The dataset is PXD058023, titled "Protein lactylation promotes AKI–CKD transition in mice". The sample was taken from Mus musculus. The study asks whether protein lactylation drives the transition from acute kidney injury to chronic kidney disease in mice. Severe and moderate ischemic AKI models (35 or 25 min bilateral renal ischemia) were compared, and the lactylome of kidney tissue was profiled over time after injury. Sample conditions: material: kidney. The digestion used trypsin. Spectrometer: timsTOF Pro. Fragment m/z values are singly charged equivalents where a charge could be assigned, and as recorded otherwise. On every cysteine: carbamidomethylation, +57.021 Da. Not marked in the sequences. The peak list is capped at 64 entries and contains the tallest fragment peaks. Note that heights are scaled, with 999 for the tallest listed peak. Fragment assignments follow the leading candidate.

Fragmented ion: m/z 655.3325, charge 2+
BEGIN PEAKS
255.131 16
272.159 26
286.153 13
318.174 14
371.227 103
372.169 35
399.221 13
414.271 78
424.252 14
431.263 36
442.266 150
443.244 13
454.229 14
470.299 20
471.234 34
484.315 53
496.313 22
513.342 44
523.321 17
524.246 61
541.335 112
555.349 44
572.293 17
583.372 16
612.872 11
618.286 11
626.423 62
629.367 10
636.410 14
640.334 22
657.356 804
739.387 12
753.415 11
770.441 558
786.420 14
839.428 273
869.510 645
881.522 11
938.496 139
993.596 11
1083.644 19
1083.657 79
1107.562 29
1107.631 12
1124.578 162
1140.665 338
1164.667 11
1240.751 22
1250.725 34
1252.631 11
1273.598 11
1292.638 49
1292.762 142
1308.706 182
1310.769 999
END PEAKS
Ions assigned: y4 = 524.246, y6 = 839.428, y7 = 938.496, y8 = 1124.578, y9 = 1252.631, b3 = 372.169, b4 = 471.234, b5 = 572.293, b6 = 786.420, y8-NH3 = 1107.562, a4 = 443.244
Peptide call: GQWVTK(+86.04)FDSR
Match confidence: 40%